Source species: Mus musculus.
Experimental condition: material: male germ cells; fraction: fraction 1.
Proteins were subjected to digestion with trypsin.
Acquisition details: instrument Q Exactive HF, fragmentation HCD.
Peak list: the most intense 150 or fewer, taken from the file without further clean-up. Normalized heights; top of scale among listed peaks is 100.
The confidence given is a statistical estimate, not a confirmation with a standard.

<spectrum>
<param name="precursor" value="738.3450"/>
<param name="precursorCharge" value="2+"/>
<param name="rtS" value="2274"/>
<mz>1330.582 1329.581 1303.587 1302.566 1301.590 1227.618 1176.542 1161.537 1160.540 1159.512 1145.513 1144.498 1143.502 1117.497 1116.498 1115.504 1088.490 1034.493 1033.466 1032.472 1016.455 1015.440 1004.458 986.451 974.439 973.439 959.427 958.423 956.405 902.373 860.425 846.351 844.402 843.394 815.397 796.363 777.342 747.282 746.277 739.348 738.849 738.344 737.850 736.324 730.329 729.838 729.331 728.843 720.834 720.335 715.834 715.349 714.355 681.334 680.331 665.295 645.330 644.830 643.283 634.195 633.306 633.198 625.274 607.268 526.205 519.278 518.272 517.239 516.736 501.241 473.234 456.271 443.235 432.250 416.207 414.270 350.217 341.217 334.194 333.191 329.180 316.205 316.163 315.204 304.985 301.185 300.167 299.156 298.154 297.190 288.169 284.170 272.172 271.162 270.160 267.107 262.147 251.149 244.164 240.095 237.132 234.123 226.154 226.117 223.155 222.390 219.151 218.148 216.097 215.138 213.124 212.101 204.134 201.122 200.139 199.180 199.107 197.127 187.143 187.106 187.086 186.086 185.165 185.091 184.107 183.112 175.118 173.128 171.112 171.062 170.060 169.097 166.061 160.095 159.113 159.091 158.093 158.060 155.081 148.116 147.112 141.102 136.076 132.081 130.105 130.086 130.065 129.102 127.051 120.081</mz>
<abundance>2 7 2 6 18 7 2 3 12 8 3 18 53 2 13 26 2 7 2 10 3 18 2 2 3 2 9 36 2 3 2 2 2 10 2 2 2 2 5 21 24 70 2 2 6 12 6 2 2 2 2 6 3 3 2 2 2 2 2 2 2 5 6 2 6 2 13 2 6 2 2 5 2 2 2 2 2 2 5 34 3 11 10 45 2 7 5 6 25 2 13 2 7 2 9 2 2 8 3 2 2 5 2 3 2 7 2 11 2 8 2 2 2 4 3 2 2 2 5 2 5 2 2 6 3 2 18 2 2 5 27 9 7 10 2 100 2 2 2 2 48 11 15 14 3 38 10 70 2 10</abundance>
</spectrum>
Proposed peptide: LWREEEDGQWK
How sure: almost certain
Chemical formula: C66H94N18O21; Mass error: -5.9 ppm; Matched intensity: 56%; Source protein: Protein SEC13 homolog (Sec13, Q9D1M0); Taxon: Mus musculus; Residues whose order the peaks leave open: L1-W2
Ions assigned: 129.10 (y1-H2O), 130.09 (y1-NH3), 130.11 (y1-H2O M+1), 147.11 (y1), 148.12 (y1 M+1), 158.09 (GQ-CO internal), 159.09 (W immonium), 160.10 (W immonium M+1), 186.09 (GQ internal), 272.17 (a2), 300.17 (b2), 316.16 (y2-NH3), 333.19 (y2), 334.19 (y2 M+1), 456.27 (b3), 501.24 (y4-NH3), 518.27 (y4), 519.28 (y4 M+1), 665.30 (b10++), 714.36 (b5), 729.84 (parent-NH3++), 738.34 (parent++), 738.85 (parent++ M+1), 739.35 (parent++ M+2), 815.40 (a6), 843.39 (b6), 844.40 (b6 M+1), 958.42 (b7), 959.43 (b7 M+1), 1015.44 (b8), 1115.50 (a9), 1116.50 (a9 M+1), 1117.50 (a9 M+2), 1143.50 (b9), 1144.50 (b9 M+1), 1301.59 (a10), 1329.58 (b10), 1330.58 (b10 M+1)